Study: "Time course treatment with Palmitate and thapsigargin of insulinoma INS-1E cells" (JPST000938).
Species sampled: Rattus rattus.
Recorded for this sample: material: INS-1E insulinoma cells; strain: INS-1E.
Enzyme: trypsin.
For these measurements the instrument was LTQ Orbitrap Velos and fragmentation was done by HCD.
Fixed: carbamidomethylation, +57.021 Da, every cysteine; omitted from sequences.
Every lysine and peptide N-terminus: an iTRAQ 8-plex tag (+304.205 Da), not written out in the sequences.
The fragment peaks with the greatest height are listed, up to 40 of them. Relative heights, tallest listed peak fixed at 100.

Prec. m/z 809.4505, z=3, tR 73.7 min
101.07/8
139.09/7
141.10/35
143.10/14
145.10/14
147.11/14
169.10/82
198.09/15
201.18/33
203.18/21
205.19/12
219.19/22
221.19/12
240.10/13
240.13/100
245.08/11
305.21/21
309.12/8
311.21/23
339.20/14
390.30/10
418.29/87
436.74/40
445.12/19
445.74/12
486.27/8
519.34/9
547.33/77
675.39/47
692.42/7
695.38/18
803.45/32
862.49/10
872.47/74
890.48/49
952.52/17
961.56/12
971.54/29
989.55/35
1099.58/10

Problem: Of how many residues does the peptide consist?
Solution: Residues: 17.

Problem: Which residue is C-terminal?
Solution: Aspartate [D].

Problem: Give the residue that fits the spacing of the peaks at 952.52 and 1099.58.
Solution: gap=147.06; residue=phenylalanine (F); residue mass=147.07

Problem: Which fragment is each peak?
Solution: 695.38 -> y3 | 952.52 -> y6 | 1099.58 -> y7 | 418.29 -> b1 | 547.33 -> b2 | 675.39 -> b3 | 803.45 -> b4 | 890.48 -> b5 | 989.55 -> b6 | 245.08 -> y2-H2O | 872.47 -> b5-H2O | 971.54 -> b6-H2O | 390.30 -> a1 | 519.34 -> a2 | 862.49 -> a5 | 961.56 -> a6 | 141.10 -> internal-PA-CO | 169.10 -> internal-PA | 240.13 -> internal-PAA | 339.20 -> internal-VPAA | 486.27 -> internal-PAAVF | 101.07 -> imm(Q) | 305.21 -> intact tag

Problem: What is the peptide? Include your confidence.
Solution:
1. LEQQSVPAAVFGSLKED [99%]